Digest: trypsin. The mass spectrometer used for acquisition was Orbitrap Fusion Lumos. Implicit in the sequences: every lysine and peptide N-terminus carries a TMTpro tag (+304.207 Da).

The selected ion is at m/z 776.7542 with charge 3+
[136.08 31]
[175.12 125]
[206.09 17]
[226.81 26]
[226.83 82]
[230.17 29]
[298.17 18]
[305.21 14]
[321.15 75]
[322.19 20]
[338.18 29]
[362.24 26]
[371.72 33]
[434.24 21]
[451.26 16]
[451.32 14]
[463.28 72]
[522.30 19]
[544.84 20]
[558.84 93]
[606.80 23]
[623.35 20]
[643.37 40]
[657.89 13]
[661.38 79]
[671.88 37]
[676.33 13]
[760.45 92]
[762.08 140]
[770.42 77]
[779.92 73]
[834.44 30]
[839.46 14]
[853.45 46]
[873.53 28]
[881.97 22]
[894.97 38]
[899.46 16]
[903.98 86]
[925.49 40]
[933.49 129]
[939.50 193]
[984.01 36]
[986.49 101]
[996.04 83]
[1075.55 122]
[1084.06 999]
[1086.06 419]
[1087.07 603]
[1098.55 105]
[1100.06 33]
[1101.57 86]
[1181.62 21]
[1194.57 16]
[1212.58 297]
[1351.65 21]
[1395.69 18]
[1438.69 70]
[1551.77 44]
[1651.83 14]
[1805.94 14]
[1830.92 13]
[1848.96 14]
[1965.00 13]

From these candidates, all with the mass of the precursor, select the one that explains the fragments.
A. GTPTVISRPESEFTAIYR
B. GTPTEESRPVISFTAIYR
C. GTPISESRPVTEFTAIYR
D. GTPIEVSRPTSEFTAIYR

GTPTVISRPESEFTAIYR (A).

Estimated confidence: 0.99
Fragment annotation:
| m/z | ion |
|---|---|
| 136.08 | immonium Y |
| 175.12 | y1 |
| 298.17 | int. PTV |
| 305.21 | tag ion |
| 321.15 | y2-NH3 |
| 338.18 | y2 |
| 362.24 | b1 |
| 434.24 | y3-NH3 |
| 451.26 | y3 |
| 463.28 | b2 |
| 522.30 | y4 |
| 558.84 | b8++ |
| 606.80 | y10++ |
| 623.35 | y5 |
| 643.37 | b4-H2O |
| 661.38 | b4 |
| 671.88 | b10++ |
| 676.33 | y11-NH3++ |
| 760.45 | b5 |
| 770.42 | y6 |
| 779.92 | b12++ |
| 834.44 | y14++ |
| 853.45 | b13++ |
| 873.53 | b6 |
| 894.97 | b14-H2O++ |
| 899.46 | y7 |
| 903.98 | b14++ |
| 933.49 | y16++ |
| 939.50 | b15++ |
| 984.01 | y17++ |
| 986.49 | y8 |
| 996.04 | b16++ |
| 1194.57 | y10-H2O |
| 1212.58 | y10 |
| 1351.65 | y11-NH3 |
| 1438.69 | y12-NH3 |
| 1551.77 | y13-NH3 |
| 1848.96 | y16-NH3 |